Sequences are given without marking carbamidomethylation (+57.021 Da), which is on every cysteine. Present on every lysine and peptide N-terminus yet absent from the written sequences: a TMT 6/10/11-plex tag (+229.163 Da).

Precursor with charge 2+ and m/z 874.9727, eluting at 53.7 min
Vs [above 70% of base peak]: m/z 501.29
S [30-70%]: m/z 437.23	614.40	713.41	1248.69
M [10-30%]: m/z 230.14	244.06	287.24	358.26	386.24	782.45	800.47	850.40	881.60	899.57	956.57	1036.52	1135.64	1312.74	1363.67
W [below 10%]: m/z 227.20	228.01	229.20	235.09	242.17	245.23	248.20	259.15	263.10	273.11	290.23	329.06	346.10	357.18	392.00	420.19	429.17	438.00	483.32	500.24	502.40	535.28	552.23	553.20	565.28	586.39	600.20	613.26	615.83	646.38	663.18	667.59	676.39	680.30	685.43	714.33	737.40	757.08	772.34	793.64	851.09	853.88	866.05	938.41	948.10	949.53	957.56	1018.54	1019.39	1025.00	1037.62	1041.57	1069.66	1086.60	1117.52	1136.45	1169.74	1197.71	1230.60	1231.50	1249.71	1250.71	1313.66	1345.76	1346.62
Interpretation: GVDIVSVGLQDFDR (99%)
Modifications: only the fixed ones | Formula: C74[13C]4H126N19[15N]O25 | Error: +0.1 ppm | Cleavages seen: 12 of 13 | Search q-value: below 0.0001 | Protein match: Collagen alpha-4(VI) chain (Col6a4, A2AX52) | Protein's organism: Mus musculus | Observed mass: 1747.931 Da | Order not shown by the fragments: D13-R14
Assigned peaks:
* 259.15 = a1
* 273.11 = y2-NH3
* 287.24 = b1
* 290.23 = y2
* 358.26 = a2
* 386.24 = b2
* 420.19 = y3-NH3
* 437.23 = y3
* 483.32 = b3-H2O
* 501.29 = b3
* 502.40 = b3 isotope
* 535.28 = y4-NH3
* 552.23 = y4
* 553.20 = y4 isotope
* 586.39 = a4
* 614.40 = b4
* 680.30 = y5
* 685.43 = a5
* 713.41 = b5
* 714.33 = b5 isotope
* 782.45 = b6-H2O
* 800.47 = b6
* 850.40 = y7
* 866.05 = p-H2O++
* 881.60 = b7-H2O
* 899.57 = b7
* 949.53 = y8
* 956.57 = b8
* 957.56 = b8 isotope
* 1018.54 = y9-H2O
* 1036.52 = y9
* 1037.62 = y9 isotope
* 1069.66 = b9
* 1117.52 = y10-H2O
* 1135.64 = y10
* 1136.45 = y10 isotope
* 1197.71 = b10
* 1248.69 = y11
* 1249.71 = y11 isotope
* 1312.74 = b11
* 1313.66 = b11 isotope
* 1363.67 = y12

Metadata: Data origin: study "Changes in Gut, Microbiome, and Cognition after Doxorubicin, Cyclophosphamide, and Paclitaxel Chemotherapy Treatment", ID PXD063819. Taxonomy: Mus musculus. Mice were treated with chemotherapy (doxorubicin, cyclophosphamide and paclitaxel) to relate intestinal inflammation, gut microbiome changes and cognitive changes. Proteins were quantified in one TMT multiplex combining treated and control samples, split into basic-pH super-fractions. The peptides come from proteins digested with trypsin. The spectra were recorded on Orbitrap Eclipse. Low-resolution MS/MS; allow 0.5 m/z on fragment masses.